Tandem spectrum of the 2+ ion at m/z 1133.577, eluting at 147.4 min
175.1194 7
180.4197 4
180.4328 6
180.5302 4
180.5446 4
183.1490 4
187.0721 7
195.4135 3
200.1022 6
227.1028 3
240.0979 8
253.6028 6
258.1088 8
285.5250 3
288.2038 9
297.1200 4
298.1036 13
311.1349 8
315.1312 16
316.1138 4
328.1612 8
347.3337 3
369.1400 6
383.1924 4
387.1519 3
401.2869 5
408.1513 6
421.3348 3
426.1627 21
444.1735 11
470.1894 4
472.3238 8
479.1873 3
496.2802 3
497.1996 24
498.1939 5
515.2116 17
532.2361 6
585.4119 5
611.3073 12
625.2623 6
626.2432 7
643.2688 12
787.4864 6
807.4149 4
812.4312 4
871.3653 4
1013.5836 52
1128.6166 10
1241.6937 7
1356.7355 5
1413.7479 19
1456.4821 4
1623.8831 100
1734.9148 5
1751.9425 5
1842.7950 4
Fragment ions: 175.1194 (y1), 288.2038 (y2), 401.2869 (y3), 472.3238 (y4), 585.4119 (y5), 787.4864 (y7), 1013.5836 (y9), 1128.6166 (y10), 1241.6937 (y11), 1356.7355 (y12), 1413.7479 (y13), 1623.8831 (y15), 1751.9425 (y16), 187.0721 (b2), 316.1138 (b3), 444.1735 (b4), 515.2116 (b5), 643.2688 (b6), 1734.9148 (y16-NH3), 298.1036 (b3-H2O), 426.1627 (b4-H2O), 497.1996 (b5-H2O), 625.2623 (b6-H2O), 626.2432 (b6-NH3), 200.1022 (internal-QA), 227.1028 (internal-PE), 240.0979 (internal-EQ-H2O), 258.1088 (internal-EQ), 297.1200 (internal-GEQ-H2O), 315.1312 (internal-GEQ), 328.1612 (internal-QAQ), 383.1924 (internal-PLGD), 496.2802 (internal-PLGDL), 611.3073 (internal-PLGDLD)
Candidate: EGEQAQPLGDLDPEAMLAILR
How sure: 99%
Monoisotopic mass: 2265.1311 Da; Intensity explained: 81%; Bond coverage: 16 of 20; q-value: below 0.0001; Residues whose order the peaks leave open: E1-G2, P7-L8, P13-E14, A15-M16

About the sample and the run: The origin of the sample is Mus musculus. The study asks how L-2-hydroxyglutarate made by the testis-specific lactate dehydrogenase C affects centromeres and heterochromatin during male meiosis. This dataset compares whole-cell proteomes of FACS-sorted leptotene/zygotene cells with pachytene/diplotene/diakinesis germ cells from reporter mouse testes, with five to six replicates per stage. The protease here was trypsin. How were the spectra acquired? On Q Exactive Plus, using HCD.